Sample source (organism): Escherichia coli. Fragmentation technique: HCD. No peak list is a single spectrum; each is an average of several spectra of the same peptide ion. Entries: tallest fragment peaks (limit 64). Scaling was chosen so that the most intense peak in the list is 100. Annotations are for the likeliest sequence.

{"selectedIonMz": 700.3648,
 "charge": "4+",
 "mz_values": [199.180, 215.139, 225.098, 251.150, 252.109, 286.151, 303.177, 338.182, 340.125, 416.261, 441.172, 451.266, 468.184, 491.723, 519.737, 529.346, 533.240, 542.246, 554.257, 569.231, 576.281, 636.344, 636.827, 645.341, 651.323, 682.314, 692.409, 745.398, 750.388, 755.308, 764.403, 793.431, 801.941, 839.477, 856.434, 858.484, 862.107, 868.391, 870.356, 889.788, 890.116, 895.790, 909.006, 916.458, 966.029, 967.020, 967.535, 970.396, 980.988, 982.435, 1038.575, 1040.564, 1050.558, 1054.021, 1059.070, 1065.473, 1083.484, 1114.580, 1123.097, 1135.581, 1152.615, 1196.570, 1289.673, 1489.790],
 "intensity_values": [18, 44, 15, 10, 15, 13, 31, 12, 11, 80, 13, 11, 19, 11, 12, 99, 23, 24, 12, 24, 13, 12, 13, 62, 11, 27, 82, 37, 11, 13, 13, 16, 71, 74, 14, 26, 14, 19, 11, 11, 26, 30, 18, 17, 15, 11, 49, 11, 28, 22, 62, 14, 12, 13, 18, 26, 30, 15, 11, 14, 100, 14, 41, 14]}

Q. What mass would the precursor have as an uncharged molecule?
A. The expression (m/z − 1.00728) × 4 evaluates to 2797.430 Da.

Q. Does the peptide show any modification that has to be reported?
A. Nope.

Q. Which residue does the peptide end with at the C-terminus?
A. Arginine (R)

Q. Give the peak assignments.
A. b2 215.139, int(SH) 225.098, int(LH) 251.150, int(HN) 252.109, y2-NH3 286.151, y2 303.177, int(SLH) 338.182, int(DSH) 340.125, y3 416.261, int(TDSH) 441.172, int(LSLH) 451.266, int(DSHQ) 468.184, b8²⁺ 491.723, y4 529.346, b9-H2O²⁺ 533.240, b9²⁺ 542.246, b5 554.257, y10-NH3²⁺ 636.827, y10²⁺ 645.341, b6 682.314, y5 692.409, y12²⁺ 745.398, y13-NH3²⁺ 793.431, y13²⁺ 801.941, y6 839.477, y14²⁺ 858.484, y21³⁺ 862.107, b7 868.391, y22³⁺ 895.790, y15²⁺ 909.006, b16²⁺ 916.458, y16²⁺ 966.029, y7 967.535, b8 982.435, y8 1038.575, y17-NH3²⁺ 1050.558, b18²⁺ 1054.021, y17²⁺ 1059.070, b9-H2O 1065.473, b9 1083.484, y18-NH3²⁺ 1114.580, y18²⁺ 1123.097, y9 1152.615, b10 1196.570, y10 1289.673, y12 1489.790

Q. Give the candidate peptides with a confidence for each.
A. ITDSHQWNTLLSLHNAQFYLLQR
How sure: 99%